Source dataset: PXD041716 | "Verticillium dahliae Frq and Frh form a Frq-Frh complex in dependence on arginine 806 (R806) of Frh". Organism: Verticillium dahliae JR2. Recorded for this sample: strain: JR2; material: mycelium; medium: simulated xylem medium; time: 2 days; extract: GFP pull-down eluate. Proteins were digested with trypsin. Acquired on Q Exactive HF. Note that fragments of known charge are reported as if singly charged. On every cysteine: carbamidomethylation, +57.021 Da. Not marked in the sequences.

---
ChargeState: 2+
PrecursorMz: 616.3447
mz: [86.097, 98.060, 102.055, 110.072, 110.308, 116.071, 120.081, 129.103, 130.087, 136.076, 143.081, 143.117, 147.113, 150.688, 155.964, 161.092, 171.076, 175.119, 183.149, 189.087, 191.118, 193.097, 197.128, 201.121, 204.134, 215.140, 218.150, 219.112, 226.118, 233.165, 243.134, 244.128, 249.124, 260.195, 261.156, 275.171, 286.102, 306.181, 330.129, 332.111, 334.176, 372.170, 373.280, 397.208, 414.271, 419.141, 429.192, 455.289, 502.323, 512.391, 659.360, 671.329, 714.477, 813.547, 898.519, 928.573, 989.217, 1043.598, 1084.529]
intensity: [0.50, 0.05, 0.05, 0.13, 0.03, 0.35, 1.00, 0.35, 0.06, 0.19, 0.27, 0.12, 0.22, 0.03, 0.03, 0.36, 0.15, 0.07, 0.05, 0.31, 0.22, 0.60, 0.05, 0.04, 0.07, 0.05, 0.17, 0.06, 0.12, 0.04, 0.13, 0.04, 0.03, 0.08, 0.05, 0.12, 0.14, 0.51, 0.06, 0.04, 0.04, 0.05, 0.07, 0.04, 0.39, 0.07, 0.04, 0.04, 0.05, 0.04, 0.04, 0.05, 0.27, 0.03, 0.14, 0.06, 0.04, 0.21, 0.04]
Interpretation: STDDVVLEILK (almost certain)
Chemical formula: C54H94N12O20; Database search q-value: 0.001; Precursor neutral mass: 1230.675 Da; Order not fixed by the main ion series: S1-T2, V6-L7
Peak assignments:
  147.113 y1
  260.195 y2
  373.280 y3
  502.323 y4
  714.477 y6
  813.547 y7
  928.573 y8
  1043.598 y9
  189.087 b2
  419.141 b4
  129.103 y1-H2O
  130.087 y1-NH3
  171.076 b2-H2O
  286.102 b3-H2O
  161.092 a2
  330.129 int DDV
  332.111 int TDD
  455.289 int VLEI
  86.097 immonium L/I
  102.055 immonium E